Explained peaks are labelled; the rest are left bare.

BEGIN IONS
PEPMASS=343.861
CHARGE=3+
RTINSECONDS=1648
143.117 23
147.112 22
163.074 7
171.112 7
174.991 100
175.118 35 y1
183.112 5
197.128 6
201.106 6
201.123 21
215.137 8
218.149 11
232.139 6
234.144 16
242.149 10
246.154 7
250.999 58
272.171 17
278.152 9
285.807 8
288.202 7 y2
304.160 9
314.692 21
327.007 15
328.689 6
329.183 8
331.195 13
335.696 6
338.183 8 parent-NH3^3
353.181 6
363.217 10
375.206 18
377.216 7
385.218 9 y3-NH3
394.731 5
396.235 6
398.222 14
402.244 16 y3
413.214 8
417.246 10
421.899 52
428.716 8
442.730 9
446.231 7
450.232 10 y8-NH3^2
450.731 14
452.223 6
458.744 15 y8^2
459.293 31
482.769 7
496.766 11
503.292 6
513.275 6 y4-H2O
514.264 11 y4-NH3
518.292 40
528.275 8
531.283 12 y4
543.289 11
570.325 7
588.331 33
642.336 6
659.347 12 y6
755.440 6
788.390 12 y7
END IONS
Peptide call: LKEGAENLR
Reliability: tentative, 50%
Other possibilities: IKEGAENLR (tentative, 50%)
Mass alone cannot separate the I and L versions.
Neutral mass: 1028.561 Da

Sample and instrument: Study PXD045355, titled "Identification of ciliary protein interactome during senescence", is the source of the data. The specimen is from Homo sapiens. Experimental condition: strain: RPTEC/TERT1; material: renal proximal tubular epithelial cells; genotype: APEX2 only; extract: streptavidin enrichment of biotinylated proteins. The proteins were cleaved with trypsin. MS used: Q Exactive.